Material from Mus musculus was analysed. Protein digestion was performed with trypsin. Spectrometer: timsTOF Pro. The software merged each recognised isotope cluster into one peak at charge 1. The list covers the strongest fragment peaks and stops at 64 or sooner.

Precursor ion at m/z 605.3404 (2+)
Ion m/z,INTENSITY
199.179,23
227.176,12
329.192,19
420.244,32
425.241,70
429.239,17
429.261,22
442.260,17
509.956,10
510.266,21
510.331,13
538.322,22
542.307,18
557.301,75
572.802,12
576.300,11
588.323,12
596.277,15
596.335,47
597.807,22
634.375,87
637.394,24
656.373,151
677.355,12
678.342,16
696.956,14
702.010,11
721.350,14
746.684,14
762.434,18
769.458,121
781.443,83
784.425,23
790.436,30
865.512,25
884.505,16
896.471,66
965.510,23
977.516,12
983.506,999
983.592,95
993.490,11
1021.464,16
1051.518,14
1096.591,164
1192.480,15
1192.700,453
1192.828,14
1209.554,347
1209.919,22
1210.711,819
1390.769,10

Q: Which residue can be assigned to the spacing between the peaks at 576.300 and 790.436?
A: Gap 214.136: lysine (K) with hydroxyisobutyrylation, residue mass 214.132.

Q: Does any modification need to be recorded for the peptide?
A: Yep: hydroxyisobutyrylation on K6.

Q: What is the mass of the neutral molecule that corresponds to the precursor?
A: The neutral mass is 1208.666 Da, from (m/z − 1.00728) × 2.

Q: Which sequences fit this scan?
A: IISDFK[hydroxyisobutyryl]SVSK, probability 0.90

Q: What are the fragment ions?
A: a2 = 199.179 | b2 = 227.176 | y4 = 420.244 | b4 = 429.239 | b5 = 576.300 | p-H2O^2 = 596.335 | y5 = 634.375 | a6 = 762.434 | y6 = 781.443 | b6 = 790.436 | y7 = 896.471 | y8 = 983.506 | y9 = 1096.591

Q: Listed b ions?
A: b2, b4, b5 and b6.